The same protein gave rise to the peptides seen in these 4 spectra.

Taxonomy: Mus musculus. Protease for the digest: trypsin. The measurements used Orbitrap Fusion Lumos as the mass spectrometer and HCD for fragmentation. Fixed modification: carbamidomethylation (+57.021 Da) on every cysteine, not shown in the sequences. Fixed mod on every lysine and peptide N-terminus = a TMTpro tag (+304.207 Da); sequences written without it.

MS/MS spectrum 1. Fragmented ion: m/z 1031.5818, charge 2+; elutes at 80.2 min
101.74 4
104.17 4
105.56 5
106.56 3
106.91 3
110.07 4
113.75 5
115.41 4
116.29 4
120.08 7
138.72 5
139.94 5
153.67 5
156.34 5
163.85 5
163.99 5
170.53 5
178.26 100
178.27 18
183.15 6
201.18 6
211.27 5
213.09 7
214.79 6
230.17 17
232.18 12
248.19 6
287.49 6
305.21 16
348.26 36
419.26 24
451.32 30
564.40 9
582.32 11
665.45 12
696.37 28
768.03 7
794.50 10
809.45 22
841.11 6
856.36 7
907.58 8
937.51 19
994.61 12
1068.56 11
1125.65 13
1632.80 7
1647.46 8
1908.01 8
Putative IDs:
1. NYNLQMSLETLK	99%
Fragment matches: 305.21 is whole tag; 419.26 is b1+; 451.32 is y1+; 564.40 is y2+; 582.32 is b2+; 665.45 is y3+; 696.37 is b3+; 794.50 is y4+; 809.45 is b4+; 907.58 is y5+; 937.51 is b5+; 994.61 is y6+; 1068.56 is b6+; 1125.65 is y7+

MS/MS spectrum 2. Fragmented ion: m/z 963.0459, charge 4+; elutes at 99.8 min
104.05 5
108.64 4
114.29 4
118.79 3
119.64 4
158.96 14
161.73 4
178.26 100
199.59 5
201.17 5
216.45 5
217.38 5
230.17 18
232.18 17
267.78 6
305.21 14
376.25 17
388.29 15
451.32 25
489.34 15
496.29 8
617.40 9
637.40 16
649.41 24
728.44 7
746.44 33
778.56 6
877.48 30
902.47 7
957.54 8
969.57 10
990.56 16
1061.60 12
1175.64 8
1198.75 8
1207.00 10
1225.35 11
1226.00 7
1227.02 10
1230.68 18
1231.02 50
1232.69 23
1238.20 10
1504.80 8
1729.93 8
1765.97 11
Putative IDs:
1. ALQEMLANTVEKSEGQVDVEKWK	99%
Fragment matches: 104.05 is M immonium; 305.21 is whole tag; 376.25 is b1+; 451.32 is y1+; 489.34 is b2+; 617.40 is b3+; 637.40 is y2+; 649.41 is y5++; 746.44 is b4+; 877.48 is b5+; 990.56 is b6+; 1061.60 is b7+; 1175.64 is b8+; 1198.75 is y4+; 1504.80 is b11+

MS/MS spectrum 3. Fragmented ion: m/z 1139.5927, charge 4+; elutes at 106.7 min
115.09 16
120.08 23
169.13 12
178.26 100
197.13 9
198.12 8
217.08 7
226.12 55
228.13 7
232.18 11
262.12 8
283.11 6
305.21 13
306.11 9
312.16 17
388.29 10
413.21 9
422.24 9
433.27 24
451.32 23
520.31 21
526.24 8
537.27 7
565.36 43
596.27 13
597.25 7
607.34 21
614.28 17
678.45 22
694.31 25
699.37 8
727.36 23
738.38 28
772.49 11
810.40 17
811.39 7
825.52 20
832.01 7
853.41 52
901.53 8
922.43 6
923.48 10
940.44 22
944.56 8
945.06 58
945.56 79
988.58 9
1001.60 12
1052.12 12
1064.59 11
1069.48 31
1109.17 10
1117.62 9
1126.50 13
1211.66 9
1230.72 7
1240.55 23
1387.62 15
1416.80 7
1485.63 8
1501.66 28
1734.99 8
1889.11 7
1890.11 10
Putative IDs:
1. QSSMDSEGNFNPQPVDTSNITIPEKLEYFINK	99%
Fragment matches: 120.08 is F immonium; 169.13 is internal PV-CO; 197.13 is internal PV; 198.12 is internal PQ-CO; 217.08 is internal SE; 226.12 is internal PQ; 228.13 is internal NI; 262.12 is internal NF; 305.21 is whole tag; 312.16 is internal PVD; 413.21 is internal PVDT; 422.24 is internal PQPV; 433.27 is b1+; 451.32 is y1+; 520.31 is b2+; 537.27 is internal PQPVD; 565.36 is y2+; 607.34 is b3+; 614.28 is internal PVDTSN; 678.45 is y3+; 738.38 is b4+; 772.49 is internal IPEK; 825.52 is y4+; 832.01 is y8++; 853.41 is b5+; 901.53 is internal PEKLE; 922.43 is b6-H2O+; 940.44 is b6+; 945.06 is y10++; 945.56 is y10++ M+1; 988.58 is y5+; 1001.60 is y11++; 1052.12 is y12++; 1064.59 is internal PEKLEY; 1069.48 is b7+; 1117.62 is y6+; 1126.50 is b8+; 1230.72 is y7+; 1240.55 is b9+; 1387.62 is b10+; 1501.66 is b11+; 1889.11 is y10+; 1890.11 is y10+ M+1

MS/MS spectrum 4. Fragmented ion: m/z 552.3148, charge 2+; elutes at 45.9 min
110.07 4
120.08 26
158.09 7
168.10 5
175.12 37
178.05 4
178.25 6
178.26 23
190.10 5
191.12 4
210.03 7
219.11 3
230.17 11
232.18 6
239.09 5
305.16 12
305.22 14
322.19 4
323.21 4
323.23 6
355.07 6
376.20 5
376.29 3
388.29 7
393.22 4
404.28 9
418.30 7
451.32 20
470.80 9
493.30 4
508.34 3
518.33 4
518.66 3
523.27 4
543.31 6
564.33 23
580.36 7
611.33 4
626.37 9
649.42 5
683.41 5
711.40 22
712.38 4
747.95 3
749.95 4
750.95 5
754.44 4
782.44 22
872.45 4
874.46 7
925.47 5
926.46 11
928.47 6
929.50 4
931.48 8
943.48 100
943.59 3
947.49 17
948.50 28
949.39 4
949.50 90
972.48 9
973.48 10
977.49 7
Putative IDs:
1. STAFAFR	99%
Fragment matches: 120.08 is F immonium; 158.09 is y1-NH3+; 175.12 is y1+; 305.16 is y2-NH3+; 305.22 is whole tag; 322.19 is y2+; 376.20 is y3-NH3+; 393.22 is y3+; 493.30 is b2+; 523.27 is y4-NH3+; 543.31 is precursor-H2O++; 564.33 is b3+; 611.33 is y5+; 683.41 is a4+; 711.40 is b4+; 712.38 is y6+; 754.44 is a5+; 782.44 is b5+; 929.50 is b6+

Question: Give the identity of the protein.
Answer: Ryanodine receptor 2 (Ryr2, E9Q401).